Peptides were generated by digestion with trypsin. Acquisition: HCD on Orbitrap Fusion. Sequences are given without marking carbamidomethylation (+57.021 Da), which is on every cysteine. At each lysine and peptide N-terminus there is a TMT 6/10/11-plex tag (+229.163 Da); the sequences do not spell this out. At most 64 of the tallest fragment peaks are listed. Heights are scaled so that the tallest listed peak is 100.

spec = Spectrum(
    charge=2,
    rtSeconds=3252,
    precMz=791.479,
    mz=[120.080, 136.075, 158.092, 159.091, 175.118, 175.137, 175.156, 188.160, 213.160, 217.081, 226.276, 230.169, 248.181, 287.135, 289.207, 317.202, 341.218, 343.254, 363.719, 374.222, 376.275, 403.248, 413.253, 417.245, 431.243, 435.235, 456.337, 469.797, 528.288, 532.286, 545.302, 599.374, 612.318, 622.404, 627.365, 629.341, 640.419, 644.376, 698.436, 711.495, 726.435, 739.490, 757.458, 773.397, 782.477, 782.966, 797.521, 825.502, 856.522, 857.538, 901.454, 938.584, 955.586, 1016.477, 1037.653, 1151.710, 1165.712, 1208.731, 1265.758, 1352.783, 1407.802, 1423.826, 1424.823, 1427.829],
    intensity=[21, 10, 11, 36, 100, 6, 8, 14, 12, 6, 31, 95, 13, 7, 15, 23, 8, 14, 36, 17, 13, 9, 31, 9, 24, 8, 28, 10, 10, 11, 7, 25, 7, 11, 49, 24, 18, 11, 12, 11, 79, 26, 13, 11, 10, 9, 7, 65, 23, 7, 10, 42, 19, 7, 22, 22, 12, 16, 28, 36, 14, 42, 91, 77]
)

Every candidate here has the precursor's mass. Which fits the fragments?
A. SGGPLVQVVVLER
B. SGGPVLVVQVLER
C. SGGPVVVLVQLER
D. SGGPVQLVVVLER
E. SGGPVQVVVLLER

Answer: C

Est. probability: 0.99
Assigned peaks: 175.118: y1+, 230.169: intact tag, 726.435: b6+, 825.502: b7+, 627.365: b5+, 938.584: b8+, 1265.758: y12+, 599.374: a5+, 431.243: b3+, 317.202: b1+, 856.522: y7+, 1151.710: y10+, 1037.653: b9+, 955.586: y8+, 374.222: b2+, 1208.731: y11+, 289.207: a1+, 757.458: y6+, 1165.712: b10+, 213.160: internal VL, 698.436: a6+, 158.092: y1-NH3+, 644.376: y5+, 782.477: prec-H2O++, 417.245: y3+, 782.966: prec-NH3++, 403.248: a3+, 341.218: internal LVQ, 545.302: y4+, 287.135: y2-NH3+